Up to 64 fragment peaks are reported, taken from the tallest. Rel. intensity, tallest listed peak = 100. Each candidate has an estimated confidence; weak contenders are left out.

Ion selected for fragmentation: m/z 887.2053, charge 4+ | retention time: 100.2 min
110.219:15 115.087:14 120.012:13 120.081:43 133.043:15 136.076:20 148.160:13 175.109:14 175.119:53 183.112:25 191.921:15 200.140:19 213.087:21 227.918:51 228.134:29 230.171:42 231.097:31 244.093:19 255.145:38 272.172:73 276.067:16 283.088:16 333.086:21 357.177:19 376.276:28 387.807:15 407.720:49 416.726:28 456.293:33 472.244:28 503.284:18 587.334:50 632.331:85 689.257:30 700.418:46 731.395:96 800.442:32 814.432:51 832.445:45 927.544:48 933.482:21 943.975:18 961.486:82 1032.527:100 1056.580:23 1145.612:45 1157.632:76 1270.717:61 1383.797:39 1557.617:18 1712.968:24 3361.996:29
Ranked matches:
1. [TMT6plex]-LC[Carbamidomethyl]EVTEAIGDC[Carbamidomethyl]ENLSELILTENLLMALPR, almost certain, 99%
Calculated monoisotopic mass: 3544.8030 Da
Mass error: -3.1 ppm
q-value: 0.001
Taxon: Homo sapiens
Observed mass: 3544.792 Da
Order not fixed by the main ion series: L1-C2, G9-L14, S15-L17, N22-L23, A26-L27
Assignments: y1 +R = 175.119 | y2 +P = 272.172 | y4 +AL = 456.293 | y5 +M = 587.334 | y6 +L = 700.418 | y8 +NL = 927.544 | y9 +E = 1056.580 | y10 +T = 1157.632 | y11 +L = 1270.717 | y12 +I = 1383.797 | y15 +SEL = 1712.968 | b2 +[TMT6plex]-LC[Carbamidomethyl] = 503.284 | b3 +E = 632.331 | b4 +V = 731.395 | b5 +T = 832.445 | b6 +E = 961.486 | b7 +A = 1032.527 | b8 +I = 1145.612 | y2-NH3 = 255.145 | b5-H2O = 814.432 | internal NL-CO = 200.140 | internal TE-H2O = 213.087 | internal NL = 228.134 | internal TE = 231.097 | internal EN = 244.093 | internal DC[Carbamidomethyl] = 276.067 | internal GDC[Carbamidomethyl] = 333.086 | internal ENL = 357.177 | imm(C(cam)) = 133.043 | tag ion = 230.171

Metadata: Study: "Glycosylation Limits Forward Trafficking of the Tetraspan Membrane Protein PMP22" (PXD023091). Sample source (organism): Homo sapiens. Recorded for this sample: strain: HEK293; material: cell lysate; treatment: anti-myc co-immunoprecipitation (PMP22 bait); extract: anti-myc immunoprecipitate; method: TMT 6-plex, MudPIT LC-MS/MS. Digest: trypsin. Dissociation method: HCD.